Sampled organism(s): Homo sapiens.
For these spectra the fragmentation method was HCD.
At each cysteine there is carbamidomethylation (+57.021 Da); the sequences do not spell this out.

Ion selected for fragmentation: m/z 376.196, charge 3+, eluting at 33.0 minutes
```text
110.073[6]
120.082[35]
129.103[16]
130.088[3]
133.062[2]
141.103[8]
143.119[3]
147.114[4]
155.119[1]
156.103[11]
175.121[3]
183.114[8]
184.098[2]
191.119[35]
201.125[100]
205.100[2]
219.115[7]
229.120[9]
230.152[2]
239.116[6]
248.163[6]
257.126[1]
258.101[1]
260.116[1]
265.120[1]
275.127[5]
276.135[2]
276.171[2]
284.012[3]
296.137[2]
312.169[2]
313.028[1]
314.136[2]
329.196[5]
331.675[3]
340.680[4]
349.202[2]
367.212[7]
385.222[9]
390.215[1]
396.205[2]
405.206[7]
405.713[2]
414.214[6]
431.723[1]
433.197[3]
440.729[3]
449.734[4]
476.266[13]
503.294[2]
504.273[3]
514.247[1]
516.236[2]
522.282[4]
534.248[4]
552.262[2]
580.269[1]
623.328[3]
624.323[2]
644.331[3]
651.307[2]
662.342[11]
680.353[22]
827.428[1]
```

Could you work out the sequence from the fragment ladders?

The 3+ precursor ion, m/z 376.196, has neutral mass 1125.566 Da.

The y ladder begins at 19.018 (water plus a proton) and is read from the C-terminus:
y1 147.114: +128.096 = K
y2 248.163: +101.049 = T
y3 385.222: +137.059 = H
y4 522.282: +137.060 = H
y5 623.328: +101.046 = T
y6 680.353: +57.025 = G
y7 827.428: +147.075 = F
Delta (MH+ - last y): 299.15 = possibly L/I + W

Together the steps give {299.15}FGTHHTK, with each open stretch written as its mass.

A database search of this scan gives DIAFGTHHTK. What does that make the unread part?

Gap 299.15 -> DIA (299.148)
The peptide's calculated mass is 1125.557 Da.

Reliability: confident
Fragment matches: 110.073 Imm-H; 120.082 Imm-F; 129.103 y_1-18; 130.088 y_1-17; 147.114 y_1; 191.119 internal-AF-28; 201.125 a_2; 205.100 internal-FG; 219.115 internal-AF; 229.120 b_2; 230.152 y_2-18; 239.116 internal-TH; 248.163 y_2; 275.127 internal-HH; 276.135 internal-AFG; 296.137 internal-GTH; 312.169 y_5^2+; 331.675 y_6-18^2+; 340.680 y_6^2+; 367.212 y_3-18; 385.222 y_3; 405.206 y_7-18^2+; 414.214 y_7^2+; 433.197 internal-GTHH; 440.729 y_8-18^2+; 449.734 y_8^2+; 504.273 y_4-18; 522.282 y_4; 623.328 y_5; 662.342 y_6-18; 680.353 y_6; 827.428 y_7